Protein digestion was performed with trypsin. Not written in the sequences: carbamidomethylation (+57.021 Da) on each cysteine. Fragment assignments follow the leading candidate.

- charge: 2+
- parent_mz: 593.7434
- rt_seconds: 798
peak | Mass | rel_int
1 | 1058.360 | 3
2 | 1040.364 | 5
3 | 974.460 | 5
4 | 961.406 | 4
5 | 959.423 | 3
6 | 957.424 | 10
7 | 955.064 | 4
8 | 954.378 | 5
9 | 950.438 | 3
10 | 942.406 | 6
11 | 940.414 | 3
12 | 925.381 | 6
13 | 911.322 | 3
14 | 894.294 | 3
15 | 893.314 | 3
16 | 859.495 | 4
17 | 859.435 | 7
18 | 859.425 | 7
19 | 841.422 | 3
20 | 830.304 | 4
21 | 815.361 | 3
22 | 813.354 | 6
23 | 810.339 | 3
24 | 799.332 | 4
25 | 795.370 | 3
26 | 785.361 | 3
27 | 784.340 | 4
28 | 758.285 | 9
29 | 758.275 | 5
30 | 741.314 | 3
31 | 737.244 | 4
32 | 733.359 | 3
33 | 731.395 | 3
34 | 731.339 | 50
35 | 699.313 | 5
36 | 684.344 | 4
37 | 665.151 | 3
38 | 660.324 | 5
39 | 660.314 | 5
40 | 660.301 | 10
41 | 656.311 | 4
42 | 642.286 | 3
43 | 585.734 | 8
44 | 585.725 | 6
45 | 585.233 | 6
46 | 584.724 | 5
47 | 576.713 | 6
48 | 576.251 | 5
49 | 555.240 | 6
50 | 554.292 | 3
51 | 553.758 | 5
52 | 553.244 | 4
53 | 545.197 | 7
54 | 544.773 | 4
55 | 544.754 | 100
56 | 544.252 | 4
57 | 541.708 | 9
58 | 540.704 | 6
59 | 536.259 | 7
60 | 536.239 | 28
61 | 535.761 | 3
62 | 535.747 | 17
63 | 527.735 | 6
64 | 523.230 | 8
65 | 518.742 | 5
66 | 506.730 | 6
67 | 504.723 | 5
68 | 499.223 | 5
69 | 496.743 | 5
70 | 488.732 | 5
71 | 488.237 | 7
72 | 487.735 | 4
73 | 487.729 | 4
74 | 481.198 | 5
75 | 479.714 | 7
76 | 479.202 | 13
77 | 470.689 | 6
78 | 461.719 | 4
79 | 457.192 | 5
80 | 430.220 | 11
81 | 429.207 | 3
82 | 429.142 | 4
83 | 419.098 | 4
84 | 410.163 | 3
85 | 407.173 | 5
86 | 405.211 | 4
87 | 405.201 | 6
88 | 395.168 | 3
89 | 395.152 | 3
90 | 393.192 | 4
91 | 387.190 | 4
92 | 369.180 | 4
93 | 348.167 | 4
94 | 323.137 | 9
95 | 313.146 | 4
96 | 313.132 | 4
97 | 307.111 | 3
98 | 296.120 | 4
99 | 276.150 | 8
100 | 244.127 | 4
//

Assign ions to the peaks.
- y2, 276.150
- y3, 405.201
- y5, 758.275
- y7, 957.424
- y7 2+, 479.202
- b4, 429.207
- b7, 911.322
- b8, 1040.364
- y3-H2O, 387.190
- y5-H3PO4, 660.301
- y6-H3PO4, 731.339
- y7-H3PO4, 859.435
- y7-H3PO4 2+, 430.220
- y7-NH3 2+, 470.689
- y8-H3PO4, 974.460
- y8-H3PO4 2+, 487.735
- b7-H3PO4, 813.354
- b7-H2O, 893.314
- b7-NH3, 894.294
- b7-H3PO4 2+, 407.173
- b8-H3PO4, 942.406
- precursor-H3PO4 2+, 544.754
- precursor-H2O 2+, 584.724
- precursor-NH3 2+, 585.233
- internal DK, 244.127
- precursor-NH3 2+ isotope, 585.734

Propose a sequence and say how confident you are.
{"NDKAS(ph)WEEK": "very high"}

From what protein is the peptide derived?
Tyrosine-protein phosphatase non-receptor type 13 (PTPN13, Q12923), residues 954 to 962.